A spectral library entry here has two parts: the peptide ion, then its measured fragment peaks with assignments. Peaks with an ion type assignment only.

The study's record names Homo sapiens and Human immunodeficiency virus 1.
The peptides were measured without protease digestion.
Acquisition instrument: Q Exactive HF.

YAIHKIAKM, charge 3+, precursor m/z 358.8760
84.08 77 Imm-K-NH3
86.10 279 Imm-L/I
104.05 127 Imm-M
110.07 132 Imm-H
136.08 999 Imm-Y
150.06 91 y1
157.13 145 internal AI-CO
185.13 30 internal AI
200.14 51 internal AK
207.11 193 a2
223.16 14 internal IH-CO
234.12 23 b4-H2O^2
235.11 55 b2
251.15 68 internal IH
266.16 63 internal HK
278.15 50 y2
313.22 14 internal KIA
322.19 64 internal AIH
349.19 45 y3
379.25 37 internal IHK
441.32 40 internal KIAK
450.28 69 internal AIHK
462.27 50 y4
492.33 12 internal IHKI
573.34 16 y5-NH3
590.37 112 y5
596.32 12 b5-NH3
710.40 22 y6-NH3
727.43 359 y6
840.51 105 y7
894.52 12 y8-NH3
911.55 226 y8
ID confidence: very high, 99%